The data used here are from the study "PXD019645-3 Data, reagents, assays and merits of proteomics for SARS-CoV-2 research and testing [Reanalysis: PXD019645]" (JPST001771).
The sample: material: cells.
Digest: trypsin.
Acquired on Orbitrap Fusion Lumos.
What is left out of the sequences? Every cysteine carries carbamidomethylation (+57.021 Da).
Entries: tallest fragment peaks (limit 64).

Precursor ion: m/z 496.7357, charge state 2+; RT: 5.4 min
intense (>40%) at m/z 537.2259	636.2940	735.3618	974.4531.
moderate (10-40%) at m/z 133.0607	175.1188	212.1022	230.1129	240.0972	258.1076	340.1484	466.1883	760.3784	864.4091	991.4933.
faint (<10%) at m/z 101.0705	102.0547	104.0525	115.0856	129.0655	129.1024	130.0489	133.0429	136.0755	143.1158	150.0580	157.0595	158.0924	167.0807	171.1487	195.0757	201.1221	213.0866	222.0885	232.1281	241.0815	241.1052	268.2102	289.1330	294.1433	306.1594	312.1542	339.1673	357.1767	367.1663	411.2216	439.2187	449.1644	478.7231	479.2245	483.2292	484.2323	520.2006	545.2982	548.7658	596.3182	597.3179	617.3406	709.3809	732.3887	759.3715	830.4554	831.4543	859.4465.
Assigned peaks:
y1: 175.1188
y2: 306.1594
y3: 466.1883
y4: 537.2259
y5: 636.2940
y6: 735.3618
y7: 864.4091
b2: 258.1076
b3: 357.1767
y1-NH3: 158.0924
y2-NH3: 289.1330
y3-NH3: 449.1644
y4-NH3: 520.2006
b2-H2O: 240.0972
b2-NH3: 241.0815
b3-H2O: 339.1673
b3-NH3: 340.1484
b4-NH3: 439.2187
a1: 101.0705
a2: 230.1129
immonium E: 102.0547
immonium M: 104.0525
immonium C(cam): 133.0429
Possible peptides:
1. QEVVACMR (99%)
Modified residues: only the fixed ones | Elemental formula: C39H69N13O13S2 | Monoisotopic mass: 991.4579 Da | Precursor error: -1.1 ppm | Cleavages seen: 7 of 7 | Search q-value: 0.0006